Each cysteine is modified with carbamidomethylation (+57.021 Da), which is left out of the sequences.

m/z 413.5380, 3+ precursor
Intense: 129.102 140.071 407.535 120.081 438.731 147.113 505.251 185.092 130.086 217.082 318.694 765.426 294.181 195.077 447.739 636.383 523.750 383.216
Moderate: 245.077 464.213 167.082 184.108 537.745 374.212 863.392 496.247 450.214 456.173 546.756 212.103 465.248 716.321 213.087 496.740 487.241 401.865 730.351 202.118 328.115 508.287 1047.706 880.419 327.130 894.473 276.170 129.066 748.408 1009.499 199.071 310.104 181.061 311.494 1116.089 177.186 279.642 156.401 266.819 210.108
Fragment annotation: 120.081: imm F; 129.102: y1-H2O; 130.086: y1-NH3; 147.113: y1; 199.071: internal TD-H2O; 202.118: a2; 212.103: b2-H2O; 213.087: b2-NH3; 217.082: internal TD; 245.077: internal DE; 276.170: y2-H2O; 294.181: y2; 318.694: y5^2+; 327.130: b3-H2O; 328.115: b3-NH3; 374.212: y6-H2O^2+; 383.216: y6^2+; 407.535: precursor-H2O^3+; 438.731: y7-H2O^2+; 447.739: y7^2+; 456.173: b4-H2O; 464.213: b8-H2O^2+; 496.247: y8-H2O^2+; 496.740: y8-NH3^2+; 505.251: y8^2+; 537.745: b9-H2O^2+; 546.756: b9^2+; 636.383: y5; 765.426: y6; 894.473: y7; 1009.499: y8
Top hit: QTDEESRVFK [almost certain]
Mods: none; Calculated monoisotopic mass: 1237.5939 Da; Intensity explained: 69%; Taxon: Trichoplusia ni; Residues whose order the peaks leave open: Q1-T2, S6-V8

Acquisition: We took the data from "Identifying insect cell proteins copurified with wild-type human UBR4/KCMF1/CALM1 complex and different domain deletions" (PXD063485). Source species: Trichoplusia ni. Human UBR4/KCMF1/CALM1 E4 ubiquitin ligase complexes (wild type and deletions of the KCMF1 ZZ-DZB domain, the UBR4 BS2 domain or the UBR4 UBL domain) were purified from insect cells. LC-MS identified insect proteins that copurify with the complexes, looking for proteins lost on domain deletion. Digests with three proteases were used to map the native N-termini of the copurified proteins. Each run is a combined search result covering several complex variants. Recorded for this sample: strain: High Five cells; material: purified recombinant human UBR4/KCMF1/CALM1 complex with copurified insect proteins; extract: HisTrap affinity and size-exclusion purification. Digest: trypsin. Peptides were fragmented with HCD and the spectra were recorded on Orbitrap Exploris 480.